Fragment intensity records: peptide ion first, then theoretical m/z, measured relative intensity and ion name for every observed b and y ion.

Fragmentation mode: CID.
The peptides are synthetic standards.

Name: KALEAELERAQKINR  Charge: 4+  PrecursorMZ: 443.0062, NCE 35
157.12	3	b3++
201.63	4	y3++
265.67	1	y4++
289.16	6	y2
295.85	11	y7+++
313.22	2	b3
321.68	1	b6++
338.86	1	y8+++
365.22	2	y6++
371.21	2	b10+++
376.56	33	y9+++
402.25	10	y3
413.89	5	b11+++
419.57	5	y10+++
486.27	7	y12+++
494.29	1	b13+++
507.79	23	y8++
513.30	7	b5
520.79	2	b9++
523.96	47	y13+++
530.34	3	y4
532.30	2	b14+++
547.64	100	y14+++
556.31	5	b10++
564.34	54	y9++
620.34	6	b11++
628.86	14	y10++
642.35	8	b6
664.38	22	y11++
684.39	5	b12++
728.90	12	y12++
729.44	16	y6

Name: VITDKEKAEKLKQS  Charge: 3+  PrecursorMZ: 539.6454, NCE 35
213.16	5	b2
234.11	1	y2
402.23	6	y7++
407.74	1	b7++
429.23	2	b4
466.28	4	y8++
475.29	3	y4
507.78	9	b9++
530.80	20	y9++
557.33	1	b5
571.82	4	b10++
594.85	8	y10++
603.38	3	y5
628.37	5	b11++
652.36	7	y11++
686.37	4	b6
692.41	11	b12++
702.89	100	y12++
732.43	1	y6
756.44	2	b13++
759.43	10	y13++
803.46	3	y7
814.47	2	b7

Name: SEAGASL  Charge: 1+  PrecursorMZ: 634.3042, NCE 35
217.08	2	b2
219.13	6	y2
288.12	8	b3
290.17	2	y3
345.14	6	b4
347.19	9	y4
416.18	100	b5
418.23	66	y5
503.21	82	b6
547.27	1	y6

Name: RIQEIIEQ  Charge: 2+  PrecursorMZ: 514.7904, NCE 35
147.08	4	y1
270.19	1	b2
276.12	36	y2
320.69	1	b5++
377.23	3	b6++
389.20	44	y3
398.25	7	b3
441.76	15	b7++
502.29	4	y4
527.29	5	b4
631.33	4	y5
640.38	51	b5
753.46	100	b6
882.50	64	b7

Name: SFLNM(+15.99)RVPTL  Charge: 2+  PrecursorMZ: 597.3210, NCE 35
233.15	4	y2
235.11	6	b2
330.20	57	y3
348.19	3	b3
423.73	2	y7++
429.27	4	y4
432.72	3	b7++
462.23	2	b4
480.27	23	y8++
481.25	10	b8++
531.77	41	b9++
553.80	3	y9++
585.37	5	y5
609.27	1	b5
732.41	4	y6
765.37	4	b6
846.45	15	y7
864.44	100	b7
959.53	5	y8

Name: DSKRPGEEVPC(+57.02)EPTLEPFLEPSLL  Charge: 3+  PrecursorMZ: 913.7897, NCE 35
429.27	11	y4
487.26	2	b4
499.75	5	b9++
558.31	2	y5
692.81	5	b12++
791.86	2	b14++
848.40	12	b15++
899.42	1	b8
998.49	1	b9
1034.99	7	b18++
1044.56	2	y9
1091.53	20	b19++
1156.05	100	b20++
1157.65	48	y10
1248.09	10	b22++
1304.63	6	b23++
1355.75	1	y12